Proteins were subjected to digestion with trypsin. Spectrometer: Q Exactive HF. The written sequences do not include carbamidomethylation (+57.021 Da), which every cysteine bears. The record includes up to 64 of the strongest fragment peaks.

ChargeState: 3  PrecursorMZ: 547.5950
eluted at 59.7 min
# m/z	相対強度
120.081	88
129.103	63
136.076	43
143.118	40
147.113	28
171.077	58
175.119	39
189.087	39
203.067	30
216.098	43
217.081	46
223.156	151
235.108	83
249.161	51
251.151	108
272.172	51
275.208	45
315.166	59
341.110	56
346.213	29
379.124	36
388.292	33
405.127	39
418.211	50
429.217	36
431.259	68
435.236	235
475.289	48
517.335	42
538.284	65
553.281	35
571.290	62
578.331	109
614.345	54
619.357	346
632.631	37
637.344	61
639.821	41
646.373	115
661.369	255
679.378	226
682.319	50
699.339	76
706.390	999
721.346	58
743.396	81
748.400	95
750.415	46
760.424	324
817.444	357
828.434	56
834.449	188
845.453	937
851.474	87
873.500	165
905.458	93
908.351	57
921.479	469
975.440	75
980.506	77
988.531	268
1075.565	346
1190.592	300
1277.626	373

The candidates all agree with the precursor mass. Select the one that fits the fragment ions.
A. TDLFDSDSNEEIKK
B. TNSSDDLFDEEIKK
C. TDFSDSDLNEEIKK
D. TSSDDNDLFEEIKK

C, peptide TDFSDSDLNEEIKK. Matches (b and y ions) = 7 for A, 6 for B, 13 for C and 6 for D.

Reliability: almost certain
Annotation: y1 147.113 | y2 275.208 | y3 388.292 | y4 517.335 | y5 646.373 | y6 760.424 | y7 873.500 | y8 988.531 | y9 1075.565 | y9 2+ 538.284 | y10 1190.592 | y11 1277.626 | b2 217.081 | y1-H2O 129.103 | y6-NH3 743.396 | a2 189.087 | int. SDSD 405.127 | F immonium 120.081
Likely co-fragmented peptide: GLSQSALPYR (2+), giving y1 175.119 | y3 435.236 | y5 619.357 | y6 706.390 | y7 834.449 | y8 921.479